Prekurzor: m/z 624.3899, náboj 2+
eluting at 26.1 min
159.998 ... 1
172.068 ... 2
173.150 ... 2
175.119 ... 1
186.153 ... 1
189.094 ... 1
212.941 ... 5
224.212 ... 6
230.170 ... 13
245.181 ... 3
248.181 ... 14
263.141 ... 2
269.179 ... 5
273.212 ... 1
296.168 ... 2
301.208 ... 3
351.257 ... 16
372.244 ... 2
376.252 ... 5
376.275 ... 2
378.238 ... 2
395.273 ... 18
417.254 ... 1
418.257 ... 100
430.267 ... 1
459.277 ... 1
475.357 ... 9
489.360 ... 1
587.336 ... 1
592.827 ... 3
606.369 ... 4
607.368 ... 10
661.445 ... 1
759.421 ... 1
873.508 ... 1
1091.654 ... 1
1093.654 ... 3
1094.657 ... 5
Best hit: (+229.16)-AASQTALK(+229.16) (90%)
Mods: a TMT 6/10/11-plex tag on the N-terminus and a TMT 6/10/11-plex tag on K8
Monoisotopic mass: 1246.7651 Da
Precursor mass error: +0.1 ppm
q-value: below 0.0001
Protein match: Methyl-accepting chemotaxis sensory transducer (Synpcc7942_1015, Q31PH4)
Residues: 618-625
Species: Synechococcus elongatus
Neutral mass: 1246.765 Da
What each peak is: 230.17 tag ion, 273.21 a1, 301.21 b1, 372.24 b2, 376.28 y1, 459.28 b3, 489.36 y2, 587.34 b4, 661.45 y4, 759.42 b6

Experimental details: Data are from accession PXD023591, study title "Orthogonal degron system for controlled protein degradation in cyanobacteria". Sample species: Synechococcus elongatus PCC 7942 = FACHB-805. Peptides were generated by digestion with trypsin.